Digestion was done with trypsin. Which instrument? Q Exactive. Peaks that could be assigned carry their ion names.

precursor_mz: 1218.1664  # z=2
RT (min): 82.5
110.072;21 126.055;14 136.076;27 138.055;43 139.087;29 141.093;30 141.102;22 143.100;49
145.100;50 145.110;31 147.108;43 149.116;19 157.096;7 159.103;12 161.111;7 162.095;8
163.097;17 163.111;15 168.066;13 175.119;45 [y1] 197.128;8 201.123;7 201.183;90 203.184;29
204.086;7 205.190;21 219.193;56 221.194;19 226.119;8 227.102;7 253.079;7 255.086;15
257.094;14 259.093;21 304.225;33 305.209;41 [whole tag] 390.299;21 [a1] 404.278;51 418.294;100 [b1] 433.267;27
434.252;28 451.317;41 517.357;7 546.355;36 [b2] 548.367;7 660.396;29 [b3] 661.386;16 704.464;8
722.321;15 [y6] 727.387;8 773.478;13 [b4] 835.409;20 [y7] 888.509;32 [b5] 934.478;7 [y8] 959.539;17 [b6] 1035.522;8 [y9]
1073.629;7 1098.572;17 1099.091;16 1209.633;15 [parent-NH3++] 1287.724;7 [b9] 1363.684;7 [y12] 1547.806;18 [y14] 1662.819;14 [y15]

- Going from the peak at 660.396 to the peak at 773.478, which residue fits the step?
  Gap 113.082: leucine or isoleucine (L/I), residue mass 113.084.

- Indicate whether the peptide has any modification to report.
  Yes, the peptide bears an iTRAQ 8-plex tag on the N-terminus.

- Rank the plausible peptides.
  1. [+304.2054]-LQNLDALTNLTVLSMQSNR	confident, 99%

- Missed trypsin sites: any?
  No missed sites.

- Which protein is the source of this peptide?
  Protein phosphatase 1 regulatory subunit 7 (PPP1R7, Q15435), residues 223 to 241.

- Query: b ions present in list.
  b1, b2, b3, b4, b5, b6 and b9.

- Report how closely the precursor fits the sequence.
  The mass error is +1.1 ppm, as the calculated m/z is 1218.1651.